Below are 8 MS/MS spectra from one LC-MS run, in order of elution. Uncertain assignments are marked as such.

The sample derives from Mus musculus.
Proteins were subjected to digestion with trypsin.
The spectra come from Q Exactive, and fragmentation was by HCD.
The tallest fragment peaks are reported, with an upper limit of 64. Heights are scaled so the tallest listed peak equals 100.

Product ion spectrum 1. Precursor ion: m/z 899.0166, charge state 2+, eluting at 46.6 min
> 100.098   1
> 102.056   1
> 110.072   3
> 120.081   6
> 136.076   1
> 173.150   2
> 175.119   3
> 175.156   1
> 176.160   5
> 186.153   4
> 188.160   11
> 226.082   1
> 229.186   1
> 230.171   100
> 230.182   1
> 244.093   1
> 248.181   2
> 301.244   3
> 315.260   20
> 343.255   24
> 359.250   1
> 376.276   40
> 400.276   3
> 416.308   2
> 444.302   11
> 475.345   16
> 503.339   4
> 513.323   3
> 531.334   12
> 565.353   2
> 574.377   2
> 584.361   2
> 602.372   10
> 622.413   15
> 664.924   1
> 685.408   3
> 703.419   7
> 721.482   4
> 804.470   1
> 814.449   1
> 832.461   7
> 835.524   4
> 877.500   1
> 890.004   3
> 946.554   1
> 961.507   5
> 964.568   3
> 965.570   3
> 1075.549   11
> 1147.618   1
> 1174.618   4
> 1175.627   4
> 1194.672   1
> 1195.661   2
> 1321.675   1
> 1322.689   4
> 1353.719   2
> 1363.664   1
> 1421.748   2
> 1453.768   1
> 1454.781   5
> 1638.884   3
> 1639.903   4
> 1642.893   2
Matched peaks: y1 (376.28) | y2 (475.35) | y3 (622.41) | y4 (721.48) | y5 (835.52) | y6 (964.57) | y11 (1453.77) | b1 (343.26) | b2 (444.30) | b3 (531.33) | b4 (602.37) | b5 (703.42) | b6 (832.46) | b7 (961.51) | b8 (1075.55) | b9 (1174.62) | b10 (1321.68) | y1-NH3 (359.25) | y6-H2O (946.55) | b3-H2O (513.32) | b4-H2O (584.36) | b5-H2O (685.41) | b6-H2O (814.45) | a1 (315.26) | a2 (416.31) | a3 (503.34) | a4 (574.38) | a6 (804.47) | parent-NH3++ (890.00) | internal EN-H2O (226.08) | internal EN (244.09) | Imm-E (102.06) | Imm-F (120.08) | cleaved tag (230.17) | y6 iso1 (965.57) | b9 iso1 (1175.63) | b10 iso1 (1322.69) | y11 iso1 (1454.78)
Ranking: {"[TMT6plex]-ITSATEENVFVK[TMT6plex] isolated at M+1": 0.99}
Matched intensity: 84%
Order taken from the database: none

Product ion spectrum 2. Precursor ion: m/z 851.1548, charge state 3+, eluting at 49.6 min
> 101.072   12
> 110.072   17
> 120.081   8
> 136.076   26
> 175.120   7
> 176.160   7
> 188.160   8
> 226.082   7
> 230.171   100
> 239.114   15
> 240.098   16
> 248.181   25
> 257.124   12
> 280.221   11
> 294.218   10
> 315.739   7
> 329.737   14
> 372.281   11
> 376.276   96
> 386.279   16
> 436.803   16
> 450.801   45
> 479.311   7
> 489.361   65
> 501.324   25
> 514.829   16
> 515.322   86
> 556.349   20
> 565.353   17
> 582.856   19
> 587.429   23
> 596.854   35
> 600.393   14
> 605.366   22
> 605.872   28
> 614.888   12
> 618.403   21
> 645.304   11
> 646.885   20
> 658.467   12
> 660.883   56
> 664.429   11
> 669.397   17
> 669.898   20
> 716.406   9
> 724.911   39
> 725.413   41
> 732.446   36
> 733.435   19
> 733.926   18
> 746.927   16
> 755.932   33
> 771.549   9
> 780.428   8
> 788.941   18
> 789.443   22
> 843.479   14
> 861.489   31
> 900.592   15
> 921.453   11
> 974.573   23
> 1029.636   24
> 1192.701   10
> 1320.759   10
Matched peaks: y1 (376.28) | y2 (489.36) | y3 (618.40) | y4 (732.45) | y5 (861.49) | y6 (974.57) | b1 (587.43) | b1++ (294.22) | b2 (658.47) | b2++ (329.74) | b3 (771.55) | b3++ (386.28) | b4 (900.59) | b4++ (450.80) | b5 (1029.64) | b5++ (515.32) | b6 (1192.70) | b6++ (596.85) | b7 (1320.76) | b7++ (660.88) | b8++ (724.91) | b9++ (788.94) | y3-H2O (600.39) | y5-H2O (843.48) | b8-NH3++ (716.41) | b9-NH3++ (780.43) | internal QQ (257.12) | Imm-Q (101.07) | Imm-Y (136.08) | cleaved tag (230.17) | b8++ iso1 (725.41) | b9++ iso1 (789.44)
Ranking: {"[TMT6plex]-K[TMT6plex]ALEEYQQQLENELK[TMT6plex] isolated at M+1": 0.99}
Matched intensity: 66%
From protein: Utrophin (Utrn, E9Q6R7)
Protein positions: 891-905
Order taken from the database: none

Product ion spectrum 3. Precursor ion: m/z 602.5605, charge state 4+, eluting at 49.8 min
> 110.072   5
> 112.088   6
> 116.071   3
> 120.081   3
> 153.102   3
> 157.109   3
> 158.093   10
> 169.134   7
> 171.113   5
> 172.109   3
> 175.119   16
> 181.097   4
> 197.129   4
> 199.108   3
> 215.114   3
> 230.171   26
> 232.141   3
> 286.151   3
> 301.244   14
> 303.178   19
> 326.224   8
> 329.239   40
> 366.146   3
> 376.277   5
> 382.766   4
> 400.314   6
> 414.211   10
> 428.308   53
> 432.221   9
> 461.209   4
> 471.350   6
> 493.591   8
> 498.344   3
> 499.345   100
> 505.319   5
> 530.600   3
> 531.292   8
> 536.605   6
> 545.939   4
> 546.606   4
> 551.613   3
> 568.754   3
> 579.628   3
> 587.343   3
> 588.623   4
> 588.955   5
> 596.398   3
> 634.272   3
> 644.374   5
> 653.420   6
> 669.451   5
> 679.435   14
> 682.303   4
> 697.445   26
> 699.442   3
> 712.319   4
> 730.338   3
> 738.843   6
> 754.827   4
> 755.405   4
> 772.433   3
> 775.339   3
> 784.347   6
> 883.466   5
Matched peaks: y1 (175.12) | y2 (232.14) | y3 (303.18) | y4 (432.22) | y5 (531.29) | y6 (644.37) | y7 (772.43) | y12++ (712.32) | b1 (329.24) | b2 (428.31) | b3 (499.35) | b4 (596.40) | b5 (697.45) | y1-H2O (157.11) | y1-NH3 (158.09) | y2-NH3 (215.11) | y3-NH3 (286.15) | y4-H2O (414.21) | y7-NH3 (755.41) | y8-H2O++ (461.21) | b5-H2O (679.44) | a1 (301.24) | a2 (400.31) | a3 (471.35) | a5 (669.45) | internal PV-CO (169.13) | internal VA (171.11) | internal PT-H2O (181.10) | internal PV (197.13) | internal PT (199.11) | Imm-R-NH3 (112.09) | cleaved tag (230.17)
Ranking: {"[TMT6plex]-VVAPTISSPVC[Carbamidomethyl]QEQLVEAGR plus a calcium ion in place of two protons (+37.947 Da), site not determined": 0.90}
From protein: Talin-1 (Tln1, P26039)
Protein positions: 722-741

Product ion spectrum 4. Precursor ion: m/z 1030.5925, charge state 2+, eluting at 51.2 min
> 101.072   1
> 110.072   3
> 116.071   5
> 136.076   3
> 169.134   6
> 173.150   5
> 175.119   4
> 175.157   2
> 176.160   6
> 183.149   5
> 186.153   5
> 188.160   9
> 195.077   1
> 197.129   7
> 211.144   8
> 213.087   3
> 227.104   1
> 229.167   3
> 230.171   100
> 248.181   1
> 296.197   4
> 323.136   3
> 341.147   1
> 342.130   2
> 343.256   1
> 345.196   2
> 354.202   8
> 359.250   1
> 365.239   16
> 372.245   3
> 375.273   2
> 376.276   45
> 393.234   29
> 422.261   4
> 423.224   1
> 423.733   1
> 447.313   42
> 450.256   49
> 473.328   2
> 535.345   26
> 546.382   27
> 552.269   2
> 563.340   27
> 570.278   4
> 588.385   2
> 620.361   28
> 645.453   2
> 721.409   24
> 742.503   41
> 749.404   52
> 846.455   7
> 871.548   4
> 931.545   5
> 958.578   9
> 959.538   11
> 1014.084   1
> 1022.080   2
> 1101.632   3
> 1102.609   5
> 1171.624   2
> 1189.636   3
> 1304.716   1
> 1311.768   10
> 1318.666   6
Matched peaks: y1 (376.28) | y2 (447.31) | y3 (546.38) | y4 (645.45) | y5 (742.50) | y6 (871.55) | y7 (958.58) | y8 (1101.63) | y10 (1311.77) | b1 (393.23) | b2 (450.26) | b3 (563.34) | b4 (620.36) | b5 (749.40) | b6 (846.46) | b7 (959.54) | b8 (1102.61) | b9 (1189.64) | b10 (1318.67) | y1-NH3 (359.25) | b9-H2O (1171.62) | a1 (365.24) | a2 (422.26) | a3 (535.35) | a5 (721.41) | a7 (931.55) | parent-NH3++ (1022.08) | internal PV-CO (169.13) | internal PL-CO (183.15) | internal PV (197.13) | internal PL (211.14) | internal EP (227.10) | internal PVV (296.20) | internal PLE[Methyl] (354.20) | internal PLE[Methyl]SE (570.28) | Imm-Y (136.08) | cleaved tag (230.17)
Ranking: {"[TMT6plex]-YGIGEPLE[Methyl]SEPVVAK[TMT6plex]": 0.90}
Precursor mass error: +4.7 ppm
Matched intensity: 90%
From protein: Titin (Ttn, A2ASS6)
Protein positions: 28835-28849
Order taken from the database: none

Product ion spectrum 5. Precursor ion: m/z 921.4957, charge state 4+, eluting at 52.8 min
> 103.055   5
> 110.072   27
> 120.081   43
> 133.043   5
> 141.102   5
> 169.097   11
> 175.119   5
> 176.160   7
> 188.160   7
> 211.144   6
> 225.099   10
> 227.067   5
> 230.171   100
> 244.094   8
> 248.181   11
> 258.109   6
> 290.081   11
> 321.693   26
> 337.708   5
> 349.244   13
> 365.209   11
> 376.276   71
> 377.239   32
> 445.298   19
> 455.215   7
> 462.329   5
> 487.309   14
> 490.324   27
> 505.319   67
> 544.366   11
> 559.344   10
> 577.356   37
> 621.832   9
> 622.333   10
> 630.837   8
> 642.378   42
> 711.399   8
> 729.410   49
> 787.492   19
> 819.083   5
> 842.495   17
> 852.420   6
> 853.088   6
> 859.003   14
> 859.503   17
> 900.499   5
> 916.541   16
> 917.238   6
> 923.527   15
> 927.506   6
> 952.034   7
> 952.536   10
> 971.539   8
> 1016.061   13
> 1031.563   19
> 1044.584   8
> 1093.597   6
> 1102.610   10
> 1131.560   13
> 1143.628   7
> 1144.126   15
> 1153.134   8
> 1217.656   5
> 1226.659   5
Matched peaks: y1 (376.28) | y2 (505.32) | y3 (642.38) | y3++ (321.69) | y4 (729.41) | y4++ (365.21) | y5 (842.50) | y6 (971.54) | y7 (1131.56) | b1 (377.24) | b2 (490.32) | b3 (577.36) | b5 (787.49) | b6 (916.54) | b7 (1031.56) | b11++ (859.00) | b12++ (923.53) | b13++ (952.03) | b14++ (1016.06) | y2-H2O (487.31) | y4-H2O (711.40) | b3-H2O (559.34) | b16-NH3++ (1093.60) | b17-H2O++ (1143.63) | b17-NH3++ (1144.13) | b18-NH3++ (1217.66) | a1 (349.24) | a2 (462.33) | internal PL (211.14) | internal SH (225.10) | internal DQ (244.09) | internal C[Carbamidomethyl]E (290.08) | internal PLED (455.22) | Imm-H (110.07) | Imm-F (120.08) | Imm-C(cam) (133.04) | cleaved tag (230.17) | b11++ iso1 (859.50) | b13++ iso1 (952.54)
Ranking: {"[TMT6plex]-FISPLEDQTVK[TMT6plex]EGQTATFVC[Carbamidomethyl]ELSHEK[TMT6plex] isolated at M+2": 0.99}
Matched intensity: 81%
From protein: Titin (Ttn, A2ASS6)
Protein positions: 13365-13390
Order taken from the database: P4-L5, Q8-K11, T15-V19

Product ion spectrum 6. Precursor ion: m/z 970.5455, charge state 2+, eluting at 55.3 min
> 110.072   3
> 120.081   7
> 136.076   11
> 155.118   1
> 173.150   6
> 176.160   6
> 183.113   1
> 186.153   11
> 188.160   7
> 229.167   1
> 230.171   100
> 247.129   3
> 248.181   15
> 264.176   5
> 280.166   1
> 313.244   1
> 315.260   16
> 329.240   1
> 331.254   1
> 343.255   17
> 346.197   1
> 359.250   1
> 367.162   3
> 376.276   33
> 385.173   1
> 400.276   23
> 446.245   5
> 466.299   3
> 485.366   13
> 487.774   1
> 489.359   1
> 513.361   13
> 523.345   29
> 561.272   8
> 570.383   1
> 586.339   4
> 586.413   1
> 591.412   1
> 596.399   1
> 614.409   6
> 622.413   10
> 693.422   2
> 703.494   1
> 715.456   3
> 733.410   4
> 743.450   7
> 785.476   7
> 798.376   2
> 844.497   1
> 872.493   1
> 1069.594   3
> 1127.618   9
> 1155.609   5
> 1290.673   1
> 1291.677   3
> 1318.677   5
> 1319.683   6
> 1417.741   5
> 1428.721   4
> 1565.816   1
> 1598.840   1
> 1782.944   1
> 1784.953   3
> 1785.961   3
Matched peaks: y1 (376.28) | y2 (523.35) | y3 (622.41) | y4 (785.48) | b1 (343.26) | b2 (400.28) | b3 (513.36) | b4 (614.41) | b5 (743.45) | b6 (872.49) | b9 (1155.61) | b10 (1318.68) | b11 (1417.74) | y1-NH3 (359.25) | b4-H2O (596.40) | a1 (315.26) | a3 (485.37) | a4 (586.41) | a5 (715.46) | a6 (844.50) | a9 (1127.62) | a10 (1290.67) | Imm-F (120.08) | Imm-Y (136.08) | cleaved tag (230.17) | b10 iso1 (1319.68)
Ranking: {"[TMT6plex]-LGLTEED[Dehydrated]SVYVFK[TMT6plex]": 0.70, "[TMT6plex]-LGLTEEDS[Dehydrated]VYVFK[TMT6plex]": 0.20}
From protein: Calsequestrin-1 (Casq1, O09165)
Protein positions: 121-133

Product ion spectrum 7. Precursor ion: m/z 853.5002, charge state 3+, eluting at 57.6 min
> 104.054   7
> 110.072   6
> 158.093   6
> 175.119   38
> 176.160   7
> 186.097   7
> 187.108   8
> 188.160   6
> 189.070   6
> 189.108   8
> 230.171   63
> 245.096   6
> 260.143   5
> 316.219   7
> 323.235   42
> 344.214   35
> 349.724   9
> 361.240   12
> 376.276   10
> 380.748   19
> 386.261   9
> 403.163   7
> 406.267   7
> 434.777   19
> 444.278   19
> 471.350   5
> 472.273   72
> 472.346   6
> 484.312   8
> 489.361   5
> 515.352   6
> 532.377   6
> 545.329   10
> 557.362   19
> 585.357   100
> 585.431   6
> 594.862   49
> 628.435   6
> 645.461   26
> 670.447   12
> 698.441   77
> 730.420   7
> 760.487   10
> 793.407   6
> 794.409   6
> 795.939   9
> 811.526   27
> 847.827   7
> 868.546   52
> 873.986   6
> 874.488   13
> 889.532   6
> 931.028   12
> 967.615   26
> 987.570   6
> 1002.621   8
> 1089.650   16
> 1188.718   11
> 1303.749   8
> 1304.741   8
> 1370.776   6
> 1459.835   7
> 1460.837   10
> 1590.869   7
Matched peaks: y1 (175.12) | y2 (532.38) | y3 (645.46) | y3++ (323.24) | y4 (760.49) | y4++ (380.75) | y5 (889.53) | y6 (1002.62) | y7 (1089.65) | y7++ (545.33) | y8 (1188.72) | y8++ (594.86) | y9 (1303.75) | y11 (1459.84) | y11++ (730.42) | y12 (1590.87) | y12++ (795.94) | y14++ (873.99) | b1 (344.21) | b2 (472.27) | b3 (585.36) | b4 (698.44) | b5 (811.53) | b6 (868.55) | b7 (967.62) | y1-NH3 (158.09) | y2-NH3 (515.35) | y3-NH3 (628.44) | a1 (316.22) | a2 (444.28) | a3 (557.36) | a4 (670.45) | internal VS (187.11) | internal MG (189.07) | internal MGVD (403.16) | internal IK[TMT6plex] (471.35) | Imm-M (104.05) | cleaved tag (230.17) | y14++ iso1 (874.49) | y11 iso1 (1460.84)
Ranking: {"[TMT6plex]-NQLILGVMGVDVSLEDIK[TMT6plex]R isolated at M+1": 0.99}
Matched intensity: 82%
From protein: Voltage-dependent calcium channel subunit alpha-2/delta-1 (Cacna2d1, O08532)
Protein positions: 481-499
Order taken from the database: G9-V10

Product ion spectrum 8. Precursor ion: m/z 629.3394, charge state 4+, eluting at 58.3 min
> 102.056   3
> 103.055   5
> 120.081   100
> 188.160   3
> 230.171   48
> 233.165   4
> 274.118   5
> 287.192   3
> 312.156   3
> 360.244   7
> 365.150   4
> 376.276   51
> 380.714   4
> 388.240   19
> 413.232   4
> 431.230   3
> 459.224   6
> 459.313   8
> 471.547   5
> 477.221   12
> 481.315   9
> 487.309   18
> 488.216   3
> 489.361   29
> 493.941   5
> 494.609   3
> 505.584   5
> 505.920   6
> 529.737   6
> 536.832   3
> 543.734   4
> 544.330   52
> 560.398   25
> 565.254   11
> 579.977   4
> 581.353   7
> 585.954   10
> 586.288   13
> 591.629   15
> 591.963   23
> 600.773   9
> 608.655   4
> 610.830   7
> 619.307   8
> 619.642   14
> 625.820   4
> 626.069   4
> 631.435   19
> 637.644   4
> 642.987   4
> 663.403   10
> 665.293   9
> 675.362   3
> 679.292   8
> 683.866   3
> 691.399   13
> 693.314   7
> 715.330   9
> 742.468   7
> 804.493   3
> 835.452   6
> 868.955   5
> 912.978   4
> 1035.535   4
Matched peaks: y1 (376.28) | y2 (489.36) | y3 (560.40) | y4 (631.44) | y10++ (683.87) | y14++ (868.96) | b1 (287.19) | b2 (388.24) | b3 (487.31) | b4 (544.33) | b5 (691.40) | b7 (835.45) | b9 (1035.54) | y5-NH3 (742.47) | a2 (360.24) | a3 (459.31) | a5 (663.40) | Imm-E (102.06) | Imm-F (120.08) | cleaved tag (230.17)
Ranking: {"[TMT6plex]-GTVGFSGAELENLVNQAALK[TMT6plex] and a calcium ion in place of two protons (+37.947 Da), position not fixed by the fragments": 0.90}
From protein: ATP-dependent zinc metalloprotease YME1L1 (Yme1l1, O88967)
Protein positions: 479-498